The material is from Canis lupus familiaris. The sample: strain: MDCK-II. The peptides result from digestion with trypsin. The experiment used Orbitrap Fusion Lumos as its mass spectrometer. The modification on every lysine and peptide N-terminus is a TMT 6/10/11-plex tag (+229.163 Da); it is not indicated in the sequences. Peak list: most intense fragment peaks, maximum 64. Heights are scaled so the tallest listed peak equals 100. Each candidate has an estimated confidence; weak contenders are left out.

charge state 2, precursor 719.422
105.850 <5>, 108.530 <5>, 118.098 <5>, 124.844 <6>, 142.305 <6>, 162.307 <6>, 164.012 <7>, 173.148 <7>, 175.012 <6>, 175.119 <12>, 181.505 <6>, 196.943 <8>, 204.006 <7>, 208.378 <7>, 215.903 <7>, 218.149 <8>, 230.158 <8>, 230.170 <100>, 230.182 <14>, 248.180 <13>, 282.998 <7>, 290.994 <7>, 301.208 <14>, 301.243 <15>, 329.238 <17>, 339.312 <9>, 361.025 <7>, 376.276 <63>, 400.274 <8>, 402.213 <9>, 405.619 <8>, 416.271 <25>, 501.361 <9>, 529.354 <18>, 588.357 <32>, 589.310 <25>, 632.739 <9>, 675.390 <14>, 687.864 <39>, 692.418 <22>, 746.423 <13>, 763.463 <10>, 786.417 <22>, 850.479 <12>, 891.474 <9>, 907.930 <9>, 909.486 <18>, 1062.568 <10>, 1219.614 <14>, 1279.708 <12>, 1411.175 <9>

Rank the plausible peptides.
1. VSIYASPDK (99%)

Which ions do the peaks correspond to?
230.170 is cleaved tag, 376.276 is y1, 588.357 is y3, 416.271 is b2, 692.418 is b4, 529.354 is b3, 909.486 is y6, 329.238 is b1, 301.243 is a1, 675.390 is y4, 746.423 is y5, 850.479 is b6, 763.463 is b5, 1062.568 is b8, 501.361 is a3, 891.474 is y6-H2O

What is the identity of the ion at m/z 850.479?
For m/z 850.479, the assignment is b6: the first 6 residues (VSIYAS), charge 1+.